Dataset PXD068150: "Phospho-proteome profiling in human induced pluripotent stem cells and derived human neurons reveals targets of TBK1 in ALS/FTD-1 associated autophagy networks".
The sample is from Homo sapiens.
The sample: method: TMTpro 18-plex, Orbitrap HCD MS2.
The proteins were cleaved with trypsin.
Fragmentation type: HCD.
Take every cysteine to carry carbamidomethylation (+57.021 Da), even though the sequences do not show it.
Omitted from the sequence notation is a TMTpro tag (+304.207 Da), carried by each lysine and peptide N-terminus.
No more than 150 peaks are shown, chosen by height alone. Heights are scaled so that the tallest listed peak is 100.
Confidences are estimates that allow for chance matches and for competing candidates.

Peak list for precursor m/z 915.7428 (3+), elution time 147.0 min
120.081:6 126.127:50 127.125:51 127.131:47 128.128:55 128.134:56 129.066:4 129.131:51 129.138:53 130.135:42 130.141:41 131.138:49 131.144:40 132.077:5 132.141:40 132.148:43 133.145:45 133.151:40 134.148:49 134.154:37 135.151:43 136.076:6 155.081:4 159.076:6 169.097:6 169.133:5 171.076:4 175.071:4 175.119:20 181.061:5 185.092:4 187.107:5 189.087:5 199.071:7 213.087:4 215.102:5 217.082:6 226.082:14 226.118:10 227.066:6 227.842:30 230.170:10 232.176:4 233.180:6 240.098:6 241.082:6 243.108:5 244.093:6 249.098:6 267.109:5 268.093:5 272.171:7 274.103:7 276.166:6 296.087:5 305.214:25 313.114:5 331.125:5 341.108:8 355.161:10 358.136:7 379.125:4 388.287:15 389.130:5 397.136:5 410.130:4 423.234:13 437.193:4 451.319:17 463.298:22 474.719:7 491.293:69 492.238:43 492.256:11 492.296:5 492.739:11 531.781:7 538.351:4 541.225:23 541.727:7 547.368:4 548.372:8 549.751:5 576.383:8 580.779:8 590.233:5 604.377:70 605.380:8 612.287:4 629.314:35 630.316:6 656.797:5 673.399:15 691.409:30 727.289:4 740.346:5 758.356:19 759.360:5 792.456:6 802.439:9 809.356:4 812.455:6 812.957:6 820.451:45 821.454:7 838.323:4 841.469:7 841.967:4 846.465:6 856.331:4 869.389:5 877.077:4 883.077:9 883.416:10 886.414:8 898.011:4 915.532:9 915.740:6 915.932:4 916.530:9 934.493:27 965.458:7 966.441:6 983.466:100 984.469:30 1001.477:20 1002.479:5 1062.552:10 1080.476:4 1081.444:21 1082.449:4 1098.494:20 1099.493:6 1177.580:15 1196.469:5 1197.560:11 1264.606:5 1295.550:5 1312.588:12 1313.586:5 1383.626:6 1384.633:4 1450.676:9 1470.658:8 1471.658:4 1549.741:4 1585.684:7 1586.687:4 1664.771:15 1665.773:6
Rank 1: WISENQDSADVDPQEHS[+79.9663]FTR [confident]
Elemental formula: C108[13C]7H171N30[15N]2O44P
Precursor mass error: +0.9 ppm
Backbone bonds with an ion: 17 of 19
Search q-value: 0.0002
From protein: Probable E3 ubiquitin-protein ligase HERC1 (HERC1, Q15751)
Species: Homo sapiens
Annotation: 983.47 y_8-H3PO4+; 604.38 b_2+; 491.29 b_1+; 128.13 tag reporter; 128.13 tag reporter; 129.14 tag reporter; 127.13 tag reporter; 129.13 tag reporter; 126.13 tag reporter; 134.15 tag reporter; 131.14 tag reporter; 127.13 tag reporter; 820.45 b_4+; 133.15 tag reporter; 132.15 tag reporter; 492.24 y_8-H3PO4++; 135.15 tag reporter; 130.14 tag reporter; 130.14 tag reporter; 131.14 tag reporter; 132.14 tag reporter; 133.15 tag reporter; 134.15 tag reporter; 629.31 y_5-H3PO4+; 691.41 b_3+; 984.47 y_8-H3PO4+ M+1; 934.49 b_5+; 305.21 intact tag; 541.23 y_8++; 463.30 a_1+; 1081.44 y_8+; 175.12 y_1+; 1098.49 y_9-H3PO4+; 758.36 y_6-H3PO4+; 673.40 b_3-H2O+; 1177.58 b_7+; 1664.77 b_12+; 226.08 int EN-H2O; 423.23 y_3+; 1312.59 y_11-H3PO4+; 492.26 y_4-H3PO4+; 492.74 y_8-H3PO4++ M+1; 1197.56 y_10-H3PO4+; 1062.55 b_6+; 226.12 int PQ; 355.16 int PQE; 883.42 prec-H3PO4+++ M+1; 883.08 prec-H3PO4+++; 1450.68 b_10+; 802.44 b_4-H2O+; 886.41 y_7-H3PO4+; 576.38 a_2+; 1470.66 y_13-H3PO4+; 605.38 b_2+ M+1; 541.73 y_8++ M+1; 358.14 int NQD; 274.10 int DSA; 199.07 int SE-H2O; 821.45 b_4+ M+1; 1585.68 y_14-H3PO4+; 915.74 prec+++; 159.08 int SA; 244.09 int EN; 1665.77 b_12+ M+1; 120.08 imm. F; 249.10 int EH-H2O; 1099.49 y_9-H3PO4+ M+1; 217.08 int SE; 630.32 y_5-H3PO4+ M+1; 1383.63 y_12-H3PO4+; 792.46 a_4+; 276.17 y_2+; 267.11 int EH; 759.36 y_6-H3PO4+ M+1; 187.11 int DV-CO; 492.30 b_1+ M+1; 313.11 int SEN-H2O; 590.23 y_4+; 215.10 int DV; 1264.61 b_8+; 549.75 y_9-H3PO4++; 243.11 int NQ; 331.13 int SEN; 1196.47 y_9+; 656.80 y_11-H3PO4++; 1295.55 y_10+; 189.09 int SE-CO; 1313.59 y_11-H3PO4+ M+1; 389.13 int DSAD; 1384.63 y_12-H3PO4+ M+1; 1471.66 y_13-H3PO4+ M+1; 1586.69 y_14-H3PO4+ M+1; 213.09 int DP; 856.33 y_6+; 727.29 y_5+; 185.09 int DP-CO; 1549.74 b_11+; 1082.45 y_8+ M+1; 838.32 y_6-H2O+